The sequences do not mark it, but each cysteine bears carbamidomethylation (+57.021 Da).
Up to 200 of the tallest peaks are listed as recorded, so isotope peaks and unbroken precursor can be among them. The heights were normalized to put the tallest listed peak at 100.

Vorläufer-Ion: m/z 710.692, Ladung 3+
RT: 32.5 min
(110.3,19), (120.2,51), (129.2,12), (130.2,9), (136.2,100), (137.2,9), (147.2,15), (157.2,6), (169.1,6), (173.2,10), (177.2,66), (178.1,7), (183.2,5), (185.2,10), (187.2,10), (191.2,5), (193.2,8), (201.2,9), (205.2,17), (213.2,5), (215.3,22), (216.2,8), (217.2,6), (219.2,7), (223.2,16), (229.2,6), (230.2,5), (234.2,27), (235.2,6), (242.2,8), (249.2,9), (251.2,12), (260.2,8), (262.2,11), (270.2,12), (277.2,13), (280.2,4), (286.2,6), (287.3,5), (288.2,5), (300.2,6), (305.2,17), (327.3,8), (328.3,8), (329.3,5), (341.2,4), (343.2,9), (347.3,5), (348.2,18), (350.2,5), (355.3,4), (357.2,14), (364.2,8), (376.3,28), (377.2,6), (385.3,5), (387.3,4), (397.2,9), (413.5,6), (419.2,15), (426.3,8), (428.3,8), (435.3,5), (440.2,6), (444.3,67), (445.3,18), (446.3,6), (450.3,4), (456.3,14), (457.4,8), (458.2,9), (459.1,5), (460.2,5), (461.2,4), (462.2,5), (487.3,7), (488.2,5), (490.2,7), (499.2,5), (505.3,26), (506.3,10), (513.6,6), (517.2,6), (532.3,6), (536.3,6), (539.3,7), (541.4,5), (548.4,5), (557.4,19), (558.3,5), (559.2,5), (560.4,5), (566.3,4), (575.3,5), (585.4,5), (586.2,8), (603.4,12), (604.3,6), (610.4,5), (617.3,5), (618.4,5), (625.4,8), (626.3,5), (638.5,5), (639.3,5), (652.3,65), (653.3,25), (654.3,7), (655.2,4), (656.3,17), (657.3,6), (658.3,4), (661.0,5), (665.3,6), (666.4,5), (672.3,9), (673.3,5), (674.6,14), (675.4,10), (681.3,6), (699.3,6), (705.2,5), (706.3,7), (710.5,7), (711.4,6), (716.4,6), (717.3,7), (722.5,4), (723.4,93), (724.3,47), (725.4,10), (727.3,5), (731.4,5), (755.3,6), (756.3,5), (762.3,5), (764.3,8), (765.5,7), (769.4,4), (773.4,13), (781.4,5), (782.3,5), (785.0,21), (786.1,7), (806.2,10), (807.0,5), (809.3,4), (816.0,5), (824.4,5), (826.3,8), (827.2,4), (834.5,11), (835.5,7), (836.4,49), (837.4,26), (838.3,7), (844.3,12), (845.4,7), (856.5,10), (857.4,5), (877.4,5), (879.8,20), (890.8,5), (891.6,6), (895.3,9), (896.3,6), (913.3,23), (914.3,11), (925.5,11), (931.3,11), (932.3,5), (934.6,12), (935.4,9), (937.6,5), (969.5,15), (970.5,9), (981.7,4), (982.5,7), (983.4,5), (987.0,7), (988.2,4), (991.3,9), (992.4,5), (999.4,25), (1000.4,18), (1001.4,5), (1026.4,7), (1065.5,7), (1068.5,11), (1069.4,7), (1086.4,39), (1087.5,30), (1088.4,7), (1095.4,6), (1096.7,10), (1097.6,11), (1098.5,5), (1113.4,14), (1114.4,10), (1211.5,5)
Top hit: VDIGATDTASISYLAFEAASK [confident, 99%]
Monoisotopic mass: 2129.0528 Da
Bonds covered: 18 of 20
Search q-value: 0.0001
Protein: Exosome complex component RRP40 (Rrp40, Q8IPX7)
Protein positions: 86-106
Organism: Drosophila melanogaster
Annotated peaks:
* 120.2 = imm F
* 136.2 = imm Y
* 147.2 = y1
* 187.2 = a2
* 215.3 = b2
* 234.2 = y2
* 305.2 = y3
* 328.3 = b3
* 376.3 = y4
* 377.2 = y4 isotope
* 385.3 = b4
* 456.3 = b5
* 505.3 = y5
* 506.3 = y5 isotope
* 557.4 = b6 or b12-H2O++
* 652.3 = y6
* 653.3 = y6 isotope
* 672.3 = b7
* 673.3 = b7 isotope
* 723.4 = y7
* 724.3 = y7 isotope
* 773.4 = b8
* 836.4 = y8
* 837.4 = y8 isotope
* 844.3 = b9
* 845.4 = b9 isotope
* 913.3 = b18++ or b10-H2O
* 931.3 = b10
* 932.3 = b10 isotope
* 999.4 = y9
* 1000.4 = y9 isotope
* 1086.4 = y10
* 1087.5 = y10 isotope

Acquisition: Species listed for the study: Drosophila melanogaster and Homo sapiens. The sample: strain: S2. The proteins were cleaved with trypsin. Source instrument: Orbitrap Fusion. Fragment tolerance: 0.5 m/z.